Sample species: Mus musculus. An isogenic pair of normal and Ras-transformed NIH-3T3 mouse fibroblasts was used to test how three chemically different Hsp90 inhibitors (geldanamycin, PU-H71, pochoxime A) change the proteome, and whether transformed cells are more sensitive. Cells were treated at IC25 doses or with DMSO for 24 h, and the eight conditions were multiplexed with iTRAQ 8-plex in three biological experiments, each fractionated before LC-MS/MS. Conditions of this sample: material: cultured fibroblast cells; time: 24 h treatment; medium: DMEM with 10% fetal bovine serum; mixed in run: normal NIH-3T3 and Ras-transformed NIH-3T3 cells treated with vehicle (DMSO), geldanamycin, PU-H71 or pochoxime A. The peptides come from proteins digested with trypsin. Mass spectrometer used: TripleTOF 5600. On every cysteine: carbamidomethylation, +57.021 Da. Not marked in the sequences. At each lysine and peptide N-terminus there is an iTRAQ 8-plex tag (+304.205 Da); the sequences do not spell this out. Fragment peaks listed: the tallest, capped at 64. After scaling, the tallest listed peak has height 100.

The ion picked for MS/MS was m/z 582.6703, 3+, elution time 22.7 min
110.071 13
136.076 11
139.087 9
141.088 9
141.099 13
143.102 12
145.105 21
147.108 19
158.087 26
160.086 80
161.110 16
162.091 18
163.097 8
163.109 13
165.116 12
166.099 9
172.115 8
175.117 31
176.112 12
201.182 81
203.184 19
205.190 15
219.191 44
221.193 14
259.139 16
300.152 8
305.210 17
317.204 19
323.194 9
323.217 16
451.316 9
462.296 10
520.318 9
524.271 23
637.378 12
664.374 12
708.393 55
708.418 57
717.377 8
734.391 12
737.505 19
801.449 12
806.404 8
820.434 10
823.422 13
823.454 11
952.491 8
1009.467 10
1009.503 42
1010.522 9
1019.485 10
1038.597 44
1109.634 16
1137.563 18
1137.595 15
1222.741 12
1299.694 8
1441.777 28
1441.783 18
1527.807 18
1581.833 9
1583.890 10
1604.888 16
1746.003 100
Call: KGEDALFTTR
Estimated probability: 0.99
Modified residues: only the fixed ones
Monoisotopic mass: 1744.9933 Da
Mass error: -2.4 ppm
Bond coverage: 7 of 9
Protein match: Translocation protein SEC62 (Sec62, Q8BU14)
Protein positions: 66-75
Organism: Mus musculus
Observed mass: 1744.989 Da
Annotated peaks: 175.12 y1, 259.14 y2-NH3, 300.15 internal DAL, 305.21 whole tag, 462.30 b3 2+, 524.27 y4, 637.38 y5, 708.39 y6, 737.51 b1, 806.40 y7-NH3, 823.42 y7, 952.49 y8, 1009.50 y9, 1038.60 b4, 1109.63 b5, 1222.74 b6